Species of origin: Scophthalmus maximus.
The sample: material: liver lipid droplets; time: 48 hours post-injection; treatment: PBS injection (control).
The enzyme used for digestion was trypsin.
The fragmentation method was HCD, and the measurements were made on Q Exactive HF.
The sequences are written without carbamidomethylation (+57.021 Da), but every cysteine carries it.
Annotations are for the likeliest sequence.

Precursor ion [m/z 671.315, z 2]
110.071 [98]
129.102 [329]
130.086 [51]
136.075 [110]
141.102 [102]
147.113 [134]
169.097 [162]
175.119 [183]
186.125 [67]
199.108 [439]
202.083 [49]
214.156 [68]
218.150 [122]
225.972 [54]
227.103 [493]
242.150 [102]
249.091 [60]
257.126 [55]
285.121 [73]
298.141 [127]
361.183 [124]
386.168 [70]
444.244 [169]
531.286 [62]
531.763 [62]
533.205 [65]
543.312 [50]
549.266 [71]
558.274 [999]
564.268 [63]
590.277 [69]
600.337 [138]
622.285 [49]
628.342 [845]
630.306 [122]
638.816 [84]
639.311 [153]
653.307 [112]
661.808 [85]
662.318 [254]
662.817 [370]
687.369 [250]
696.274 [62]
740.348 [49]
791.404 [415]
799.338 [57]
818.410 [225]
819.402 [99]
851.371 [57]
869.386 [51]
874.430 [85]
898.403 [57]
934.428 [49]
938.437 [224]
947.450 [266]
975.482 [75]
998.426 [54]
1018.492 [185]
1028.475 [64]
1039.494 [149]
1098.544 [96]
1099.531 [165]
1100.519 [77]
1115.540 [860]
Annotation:
m/z 129.102: y1-H2O
m/z 130.086: y1-NH3
m/z 141.102: int PA-CO
m/z 147.113: y1
m/z 169.097: int PA
m/z 199.108: a2
m/z 218.150: y2
m/z 227.103: b2
m/z 298.141: int EPA
m/z 543.312: y5
m/z 549.266: y11-H2O++
m/z 558.274: y11++
m/z 600.337: y6
m/z 662.318: prec-H2O++
m/z 662.817: prec-H2O++ iso1
m/z 687.369: y7
m/z 818.410: y8
m/z 947.450: y9
m/z 1018.492: y10
m/z 1115.540: y11
Peptide call: PEPAEMSGPEVAK [90%]
Modified residues: none
Formula: C57H92N14O21S
Calculated mass: 1340.6282 Da
Backbone bonds with an ion: 9 of 12
Observed mass: 1340.615 Da
Order not fixed by the main ion series: P1-E2, P9-V11